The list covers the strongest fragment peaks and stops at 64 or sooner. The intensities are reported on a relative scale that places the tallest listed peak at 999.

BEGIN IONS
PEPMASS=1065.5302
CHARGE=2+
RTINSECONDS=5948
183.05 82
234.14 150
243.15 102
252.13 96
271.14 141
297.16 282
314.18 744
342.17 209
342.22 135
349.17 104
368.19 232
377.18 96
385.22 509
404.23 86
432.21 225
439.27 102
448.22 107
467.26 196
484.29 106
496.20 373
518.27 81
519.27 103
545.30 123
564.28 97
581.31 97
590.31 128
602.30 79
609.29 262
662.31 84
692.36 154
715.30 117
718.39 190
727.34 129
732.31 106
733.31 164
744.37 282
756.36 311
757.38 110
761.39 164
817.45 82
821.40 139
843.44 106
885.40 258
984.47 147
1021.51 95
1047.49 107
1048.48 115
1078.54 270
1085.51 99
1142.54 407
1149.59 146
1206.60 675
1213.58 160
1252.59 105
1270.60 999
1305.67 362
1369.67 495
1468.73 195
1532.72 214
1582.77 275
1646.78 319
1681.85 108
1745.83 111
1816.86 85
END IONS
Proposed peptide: AAK[Carbamyl]AVNYVGAGTVEFIM[Oxidation]DSK
Estimated probability: 90%
PTMs: carbamylation on K3 and oxidation on M17 | Monoisotopic mass: 2129.0463 Da | Precursor mass error: -0.2 ppm | Backbone bonds with an ion: 16 of 19 | Protein: Methylcrotonoyl-CoA carboxylase subunit alpha, mitochondrial (MCCC1, Q96RQ3) | Species: Homo sapiens | Measured neutral mass: 2129.046 Da
Matched peaks:
- 234.14: y2
- 349.17: y3
- 496.20: y4
- 609.29: y5
- 756.36: y6
- 885.40: y7
- 984.47: y8
- 1085.51: y9
- 1142.54: y10
- 1213.58: y11
- 1270.60: y12
- 1369.67: y13
- 1532.72: y14
- 1646.78: y15
- 1745.83: y16
- 1816.86: y17
- 314.18: b3
- 385.22: b4
- 484.29: b5
- 761.39: b7
- 432.21: y4-CH4SO
- 545.30: y5-CH4SO
- 692.36: y6-CH4SO
- 821.40: y7-CH4SO
- 1078.54: y10-CH4SO
- 1206.60: y12-CH4SO
- 1252.59: y12-H2O
- 1305.67: y13-CH4SO
- 1468.73: y14-CH4SO
- 1582.77: y15-CH4SO
- 297.16: b3-NH3
- 368.19: b4-NH3
- 467.26: b5-NH3
- 581.31: b6-NH3
- 744.37: b7-NH3
- 843.44: b8-NH3
- 243.15: internal AK[Carbamyl]
- 448.22: internal AVNY

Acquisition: The sample derives from Homo sapiens. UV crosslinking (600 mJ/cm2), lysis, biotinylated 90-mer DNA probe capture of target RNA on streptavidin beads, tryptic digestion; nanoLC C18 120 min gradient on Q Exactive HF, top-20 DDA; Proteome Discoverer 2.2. The protease used was trypsin. Instrument: Q Exactive HF, HCD.